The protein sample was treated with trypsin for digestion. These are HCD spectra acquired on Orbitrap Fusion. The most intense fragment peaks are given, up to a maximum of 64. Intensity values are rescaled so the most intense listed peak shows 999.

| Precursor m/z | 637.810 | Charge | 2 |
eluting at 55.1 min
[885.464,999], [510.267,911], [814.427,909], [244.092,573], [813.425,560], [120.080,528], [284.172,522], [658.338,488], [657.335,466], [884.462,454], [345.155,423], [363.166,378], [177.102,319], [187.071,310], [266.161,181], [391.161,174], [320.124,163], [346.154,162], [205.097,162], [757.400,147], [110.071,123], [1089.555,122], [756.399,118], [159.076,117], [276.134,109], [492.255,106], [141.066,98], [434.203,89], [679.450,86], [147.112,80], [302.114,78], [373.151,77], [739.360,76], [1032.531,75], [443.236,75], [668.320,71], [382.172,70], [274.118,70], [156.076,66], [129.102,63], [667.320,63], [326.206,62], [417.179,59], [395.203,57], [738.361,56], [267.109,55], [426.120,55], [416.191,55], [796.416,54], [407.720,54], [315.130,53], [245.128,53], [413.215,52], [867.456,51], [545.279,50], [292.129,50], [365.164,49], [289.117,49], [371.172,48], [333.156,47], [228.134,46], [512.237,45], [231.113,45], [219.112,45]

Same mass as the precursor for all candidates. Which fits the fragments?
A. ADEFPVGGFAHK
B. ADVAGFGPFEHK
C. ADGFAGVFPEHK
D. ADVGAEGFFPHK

C
Looking at matched b and y ions, we get 3 for A, 5 for B, 11 for C and 3 for D.

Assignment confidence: 99%
Explained peaks:
110.071,immonium H
120.080,immonium F
129.102,y1-H2O
147.112,y1
159.076,a2
177.102,int. GF-CO
187.071,b2
205.097,int. GF
219.112,int. FA
228.134,int. AGV
244.092,b3
245.128,int. FP
266.161,y2-H2O
267.109,int. EH
276.134,int. GFA
284.172,y2
320.124,int. DGF
333.156,int. GFAG
363.166,a4
373.151,b4-H2O
391.161,b4
395.203,y3-H2O
413.215,y3
492.255,y4-H2O
510.267,y4
657.335,y5
756.399,y6
813.425,y7
884.462,y8